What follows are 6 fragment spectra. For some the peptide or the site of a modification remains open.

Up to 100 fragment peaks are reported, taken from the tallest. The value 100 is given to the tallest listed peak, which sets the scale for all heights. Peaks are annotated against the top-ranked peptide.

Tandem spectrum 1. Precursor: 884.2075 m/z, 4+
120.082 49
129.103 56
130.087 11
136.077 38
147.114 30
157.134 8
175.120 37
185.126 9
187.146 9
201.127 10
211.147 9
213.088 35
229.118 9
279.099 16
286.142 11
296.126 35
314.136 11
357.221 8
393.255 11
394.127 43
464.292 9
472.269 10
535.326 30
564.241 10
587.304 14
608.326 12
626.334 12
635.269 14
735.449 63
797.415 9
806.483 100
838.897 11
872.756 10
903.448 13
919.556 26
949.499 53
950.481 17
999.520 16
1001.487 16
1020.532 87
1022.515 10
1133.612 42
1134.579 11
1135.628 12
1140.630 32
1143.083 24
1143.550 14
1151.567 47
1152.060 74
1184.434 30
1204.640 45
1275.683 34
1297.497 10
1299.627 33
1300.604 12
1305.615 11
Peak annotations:
147.114 y1 +K
393.255 y3 +FV
464.292 y4 +A
535.326 y5 +A
735.449 y7 +SL
806.483 y8 +A
919.556 y9 +I
1135.628 y11 +DT
472.269 b4
587.304 b5 +N(+0.98)
1305.615 b12
838.897 b15++ +SFH
1001.487 b18++ +PLD
1151.567 b21++ +VSN
129.103 y1-H2O
130.087 y1-NH3
608.326 y12-NH3++
1299.627 b24-NH3++
296.126 PDT-H2O internal
314.136 PDT internal
120.082 immonium F
1152.060 b21++ iso1
Putative IDs:
- LKTEN(+0.98)GFSDQAISFHPLDVSNPDTIASLAAFVK - 0.85
- something else - 0.15
Bond coverage: 14 of 32; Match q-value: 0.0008; Order not shown by the fragments: L1-E4, G6-I12, S13-H15, P16-D18, V19-N21, D23-T24, S27-L28, F31-V32

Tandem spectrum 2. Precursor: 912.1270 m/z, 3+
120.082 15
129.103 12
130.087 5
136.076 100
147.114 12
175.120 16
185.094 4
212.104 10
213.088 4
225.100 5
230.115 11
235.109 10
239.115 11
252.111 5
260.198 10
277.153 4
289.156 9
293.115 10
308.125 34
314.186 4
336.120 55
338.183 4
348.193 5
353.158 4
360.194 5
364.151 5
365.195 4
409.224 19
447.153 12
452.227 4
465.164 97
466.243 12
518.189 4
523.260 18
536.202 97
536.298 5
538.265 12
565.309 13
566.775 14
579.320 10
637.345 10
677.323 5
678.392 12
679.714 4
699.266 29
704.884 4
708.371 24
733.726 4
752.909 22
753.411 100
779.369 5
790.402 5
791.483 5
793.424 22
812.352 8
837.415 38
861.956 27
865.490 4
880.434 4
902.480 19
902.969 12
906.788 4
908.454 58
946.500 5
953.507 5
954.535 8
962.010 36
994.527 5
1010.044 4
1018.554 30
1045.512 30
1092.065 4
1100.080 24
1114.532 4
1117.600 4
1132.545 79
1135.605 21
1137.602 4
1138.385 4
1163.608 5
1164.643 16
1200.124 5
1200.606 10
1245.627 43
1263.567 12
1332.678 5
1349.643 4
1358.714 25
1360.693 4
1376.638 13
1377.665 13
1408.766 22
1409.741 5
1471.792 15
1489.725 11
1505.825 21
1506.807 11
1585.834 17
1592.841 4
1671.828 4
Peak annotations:
175.120 y1 +R
338.183 y2 +Y
409.224 y3 +A
538.265 y4 +E
708.371 y6 +AV
837.415 y7 +E
908.454 y8 +A
1045.512 y9 +H
523.260 y9++
1132.545 y10 +S
566.775 y10++
1245.627 y11 +I
1358.714 y12 +L
1471.792 y13 +L
1585.834 y14 +N
793.424 y14++
861.956 y15++ +H
962.010 y17++ +VT
1018.554 y18++ +L
1100.080 y19++ +Y
1135.605 y20++ +A
1200.124 y21++ +E
336.120 b3 +(+27.99)-SGY
465.164 b4 +E
536.202 b5 +A
699.266 b6 +Y
812.352 b7 +L
1263.567 b11
1489.725 b13 +LL
1114.532 y10-H2O
953.507 y17-NH3++
1010.044 y18-NH3++
447.153 b4-H2O
518.189 b5-H2O
308.125 a3
225.100 SH internal
235.109 AY internal
239.115 TH internal
252.111 HN internal
293.115 YE internal
348.193 AYL internal
353.158 THN internal
364.151 YEA internal
365.195 HNL internal
452.227 VTHN internal
466.243 THNL internal
136.076 immonium Y
Putative IDs:
- (+27.99)-SGYEAYLVTHNLLISHAEAVEAYR - 0.75
- S(+27.99)GYEAYLVTHNLLISHAEAVEAYR - 0.15
Too few site-determining ions to place the modification firmly.

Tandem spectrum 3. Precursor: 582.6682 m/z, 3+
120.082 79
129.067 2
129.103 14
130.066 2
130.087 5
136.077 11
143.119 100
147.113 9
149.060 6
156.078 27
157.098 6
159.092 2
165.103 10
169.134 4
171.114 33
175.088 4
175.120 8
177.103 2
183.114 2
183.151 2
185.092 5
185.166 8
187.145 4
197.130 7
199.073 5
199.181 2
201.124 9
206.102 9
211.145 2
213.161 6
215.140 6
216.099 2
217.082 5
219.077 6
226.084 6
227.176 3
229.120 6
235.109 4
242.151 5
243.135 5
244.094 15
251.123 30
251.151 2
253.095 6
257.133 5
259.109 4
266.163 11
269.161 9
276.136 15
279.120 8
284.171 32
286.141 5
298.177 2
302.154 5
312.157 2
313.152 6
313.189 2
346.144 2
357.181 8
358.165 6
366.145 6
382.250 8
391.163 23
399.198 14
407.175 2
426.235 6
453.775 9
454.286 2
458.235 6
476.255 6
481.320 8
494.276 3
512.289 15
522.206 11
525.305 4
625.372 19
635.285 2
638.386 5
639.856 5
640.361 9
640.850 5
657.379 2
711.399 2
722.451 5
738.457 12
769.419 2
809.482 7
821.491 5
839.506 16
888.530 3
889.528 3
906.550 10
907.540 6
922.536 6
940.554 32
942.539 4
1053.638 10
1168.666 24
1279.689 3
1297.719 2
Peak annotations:
156.078 y1 +H
269.161 y2 +L
382.250 y3 +L
481.320 y4 +V
722.451 y7 +GAI
809.482 y8 +S
906.550 y9 +P
453.775 y9++
171.114 b2 +GL
769.419 b8
251.151 y2-H2O
888.530 y9-H2O
143.119 a2
216.099 SGA internal
242.151 LGA internal
286.141 DLG internal
313.152 APSG internal
313.189 LGAA internal
357.181 DLGA internal
358.165 LED internal
426.235 PSGAI internal
525.305 PSGAIV internal
889.528 y9-H2O iso1
Putative IDs:
- GLLEDLGAAPSGAIVLLH - 0.99
Bond coverage: 9 of 17; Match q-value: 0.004; Order not shown by the fragments: G1-L2, L3-A8, G12-I14

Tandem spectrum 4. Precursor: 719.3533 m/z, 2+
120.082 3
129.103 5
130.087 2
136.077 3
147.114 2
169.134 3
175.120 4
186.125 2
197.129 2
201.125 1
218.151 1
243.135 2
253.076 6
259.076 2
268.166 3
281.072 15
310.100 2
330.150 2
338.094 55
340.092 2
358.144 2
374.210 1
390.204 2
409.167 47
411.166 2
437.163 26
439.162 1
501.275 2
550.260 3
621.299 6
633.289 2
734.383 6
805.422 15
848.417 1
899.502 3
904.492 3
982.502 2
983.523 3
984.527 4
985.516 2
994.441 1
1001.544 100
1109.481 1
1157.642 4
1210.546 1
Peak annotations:
175.120 y1 +R
550.260 y5
621.299 y6 +A
734.383 y7 +L
805.422 y8 +A
904.492 y9 +V
1001.544 y10 +P
501.275 y10++
1157.642 y12 +GV
281.072 b2 +C(+39.99)H
338.094 b3 +G
437.163 b4 +V
633.289 b6 +PV
253.076 a2
310.100 a3
409.167 a4
169.134 VP-CO internal
197.129 VP internal
268.166 PVA internal
Putative IDs:
- C(+39.99)HGVPVALASNSSR - 0.75
- something else - 0.25

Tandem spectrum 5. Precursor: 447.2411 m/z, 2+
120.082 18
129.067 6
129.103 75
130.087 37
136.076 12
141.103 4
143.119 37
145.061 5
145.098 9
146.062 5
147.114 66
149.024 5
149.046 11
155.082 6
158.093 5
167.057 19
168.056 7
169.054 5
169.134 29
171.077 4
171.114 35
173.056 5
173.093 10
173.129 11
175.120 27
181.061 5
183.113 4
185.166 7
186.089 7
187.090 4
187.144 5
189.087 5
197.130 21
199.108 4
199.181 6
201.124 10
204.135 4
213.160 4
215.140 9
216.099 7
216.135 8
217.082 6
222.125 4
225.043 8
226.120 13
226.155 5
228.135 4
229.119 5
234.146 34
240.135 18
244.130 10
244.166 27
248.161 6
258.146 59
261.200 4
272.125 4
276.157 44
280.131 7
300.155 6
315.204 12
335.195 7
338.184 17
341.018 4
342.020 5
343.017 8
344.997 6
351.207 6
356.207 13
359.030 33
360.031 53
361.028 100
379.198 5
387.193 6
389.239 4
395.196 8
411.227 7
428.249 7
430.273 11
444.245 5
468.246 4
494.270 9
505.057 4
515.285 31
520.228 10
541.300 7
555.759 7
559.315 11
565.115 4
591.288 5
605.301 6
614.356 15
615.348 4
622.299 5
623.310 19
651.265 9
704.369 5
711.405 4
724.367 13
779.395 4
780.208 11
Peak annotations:
147.114 y1 +K
244.166 y2 +P
315.204 y3 +A
444.245 y4 +E
515.285 y5 +A
258.146 y5++
614.356 y6 +V
711.405 y7 +P
356.207 y7++
280.131 b3 +(-18.01)-EAP
379.198 b4 +V
129.103 y1-H2O
130.087 y1-NH3
226.155 y2-H2O
155.082 a2
351.207 a4
272.125 AEA internal
300.155 VAE internal
468.246 PVAEA internal
Putative IDs:
- (-18.01)-EAPVAEAPK - 0.75
- something else - 0.25

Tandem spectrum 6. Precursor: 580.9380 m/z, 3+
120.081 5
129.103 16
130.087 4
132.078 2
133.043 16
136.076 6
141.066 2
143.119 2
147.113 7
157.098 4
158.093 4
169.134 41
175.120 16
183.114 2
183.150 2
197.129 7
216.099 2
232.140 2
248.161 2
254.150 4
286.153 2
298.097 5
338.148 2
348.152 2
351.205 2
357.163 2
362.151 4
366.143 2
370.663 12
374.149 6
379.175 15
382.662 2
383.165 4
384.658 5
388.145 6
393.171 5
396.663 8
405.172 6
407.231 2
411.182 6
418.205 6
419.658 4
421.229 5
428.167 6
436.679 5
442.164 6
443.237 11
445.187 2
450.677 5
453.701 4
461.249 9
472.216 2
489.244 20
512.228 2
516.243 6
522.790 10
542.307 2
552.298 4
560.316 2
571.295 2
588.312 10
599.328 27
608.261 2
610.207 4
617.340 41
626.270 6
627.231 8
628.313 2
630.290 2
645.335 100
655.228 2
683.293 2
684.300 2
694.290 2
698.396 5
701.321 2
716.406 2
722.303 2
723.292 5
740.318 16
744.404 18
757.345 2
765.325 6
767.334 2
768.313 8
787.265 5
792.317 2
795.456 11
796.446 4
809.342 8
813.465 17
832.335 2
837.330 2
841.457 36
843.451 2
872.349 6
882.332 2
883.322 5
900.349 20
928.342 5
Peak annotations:
175.120 y1 +R
418.205 y3 +S(+27.99)Q
489.244 y4 +A
588.312 y5 +V
645.335 y6 +G
744.404 y7 +V
841.457 y8 +P
421.229 y8++
411.182 b3 +IC(+57.02)H
512.228 b4 +T
626.270 b5 +N
740.318 b6 +N
370.663 b6++
900.349 b7 +C(+57.02)
450.677 b7++
158.093 y1-NH3
286.153 y2-NH3
472.216 y4-NH3
628.313 y6-NH3
393.171 b3-H2O
608.261 b5-H2O
722.303 b6-H2O
723.292 b6-NH3
362.151 b6-NH3++
882.332 b7-H2O
883.322 b7-NH3
442.164 b7-NH3++
872.349 a7
129.103 VG-CO internal
157.098 VG internal
169.134 PV-CO internal
197.129 PV internal
216.099 TN internal
254.150 PVG internal
298.097 C(+57.02)H internal
357.163 C(+57.02)PV internal
133.043 immonium C(cam)
Putative IDs:
- IC(+57.02)HTNNC(+57.02)PVGVAS(+27.99)QR - 0.90
Bond coverage: 11 of 14; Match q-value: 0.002; Order not shown by the fragments: I1-H3, S13-Q14

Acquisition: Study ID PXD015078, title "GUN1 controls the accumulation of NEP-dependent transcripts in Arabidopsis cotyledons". The sample analysed here came from Arabidopsis thaliana. Protease used: trypsin. What were the spectra measured on? Q Exactive.